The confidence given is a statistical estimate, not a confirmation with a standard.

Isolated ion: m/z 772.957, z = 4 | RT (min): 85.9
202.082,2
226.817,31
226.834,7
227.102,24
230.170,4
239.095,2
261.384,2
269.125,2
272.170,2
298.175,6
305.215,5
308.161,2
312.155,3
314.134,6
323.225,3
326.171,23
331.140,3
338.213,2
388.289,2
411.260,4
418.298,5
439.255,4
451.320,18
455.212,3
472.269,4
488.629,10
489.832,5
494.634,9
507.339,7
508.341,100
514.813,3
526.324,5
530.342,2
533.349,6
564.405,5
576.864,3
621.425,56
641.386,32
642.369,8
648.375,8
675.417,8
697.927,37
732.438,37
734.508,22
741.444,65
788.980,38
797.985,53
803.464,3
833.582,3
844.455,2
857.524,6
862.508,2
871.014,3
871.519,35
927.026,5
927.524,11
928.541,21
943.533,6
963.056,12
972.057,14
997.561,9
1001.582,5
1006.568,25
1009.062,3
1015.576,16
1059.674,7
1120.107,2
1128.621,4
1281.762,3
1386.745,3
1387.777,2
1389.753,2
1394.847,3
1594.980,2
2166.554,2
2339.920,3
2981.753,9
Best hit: [+304.2071]-LK[+304.2071]GASSEISLFNSSPEVILGK[+304.2071] (confident, 99%)
Theoretical neutral mass: 3087.8001 Da | Bond coverage: 18 of 20 | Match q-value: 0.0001 | From protein: DUF992 domain-containing protein (Bd2918, Q6MJ65) | Species: Bdellovibrio bacteriovorus | Precursor neutral mass: 3087.799 Da | Order not fixed by the main ion series: G3-A4, P15-E16
Interpreted peaks:
y1 451.320
y2 508.341
y3 621.425
y4 734.508
y5 833.582
y7 1059.674
y7(2+) 530.342
y19(2+) 1120.107
b1 418.298
b4(2+) 489.832
b5(2+) 533.349
b6(2+) 576.864
b7 1281.762
b7(2+) 641.386
b8 1394.847
b8(2+) 697.927
b9(2+) 741.444
b10(2+) 797.985
b11(2+) 871.519
b12(2+) 928.541
b13(2+) 972.057
b14(2+) 1015.576
b16(2+) 1128.621
b9-H2O(2+) 732.438
b10-H2O(2+) 788.980
b11-H2O(2+) 862.508
b13-H2O(2+) 963.056
b14-H2O(2+) 1006.568
internal NS 202.082
internal PE 227.102
internal PEV-H2O 308.161
internal SPE 314.134
internal PEV 326.171
internal PEVI 439.255
tag ion 305.215

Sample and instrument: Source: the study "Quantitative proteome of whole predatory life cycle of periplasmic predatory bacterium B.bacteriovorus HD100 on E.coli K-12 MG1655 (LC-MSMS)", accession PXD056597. organism=Bdellovibrio bacteriovorus HD100. Protein digestion was performed with trypsin. The measurements were made on Orbitrap Fusion Lumos.